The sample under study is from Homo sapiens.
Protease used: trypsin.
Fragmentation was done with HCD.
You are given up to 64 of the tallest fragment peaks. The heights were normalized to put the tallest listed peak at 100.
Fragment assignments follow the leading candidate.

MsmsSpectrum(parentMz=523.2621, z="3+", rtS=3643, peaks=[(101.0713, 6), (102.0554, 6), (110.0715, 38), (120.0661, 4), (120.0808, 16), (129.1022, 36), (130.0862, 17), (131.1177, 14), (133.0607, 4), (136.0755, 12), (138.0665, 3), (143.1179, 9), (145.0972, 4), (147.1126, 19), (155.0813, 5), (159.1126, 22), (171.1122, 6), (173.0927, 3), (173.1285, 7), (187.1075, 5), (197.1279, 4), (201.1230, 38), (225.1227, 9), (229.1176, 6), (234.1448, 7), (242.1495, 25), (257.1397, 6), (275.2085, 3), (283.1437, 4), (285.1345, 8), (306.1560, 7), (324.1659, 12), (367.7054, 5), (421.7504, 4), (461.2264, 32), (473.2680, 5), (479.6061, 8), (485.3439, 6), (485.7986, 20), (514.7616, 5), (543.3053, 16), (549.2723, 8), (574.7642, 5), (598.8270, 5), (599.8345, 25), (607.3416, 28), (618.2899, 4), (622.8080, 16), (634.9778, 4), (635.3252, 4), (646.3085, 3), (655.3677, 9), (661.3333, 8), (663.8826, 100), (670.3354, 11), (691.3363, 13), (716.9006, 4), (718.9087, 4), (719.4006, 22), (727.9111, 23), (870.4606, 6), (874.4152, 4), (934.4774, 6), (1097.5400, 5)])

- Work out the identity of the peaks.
  y4-NH3^2+ 201.1230; immonium H 110.0715; y1-H2O 129.1022; y11^3+ 461.2264; a2 159.1126; y1 147.1126; y1-NH3 130.0862; y10^2+ 622.8080; immonium F 120.0808; y11^2+ 691.3363; immonium Y 136.0755; b3 324.1659; y9^2+ 549.2723; y2 234.1448; b3-H2O 306.1560; y8 934.4774; immonium E 102.0554; y9 1097.5400; b2 187.1075; y6^2+ 367.7054

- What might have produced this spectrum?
  SVHFYAEC(+57.02)RALSK, probability 0.99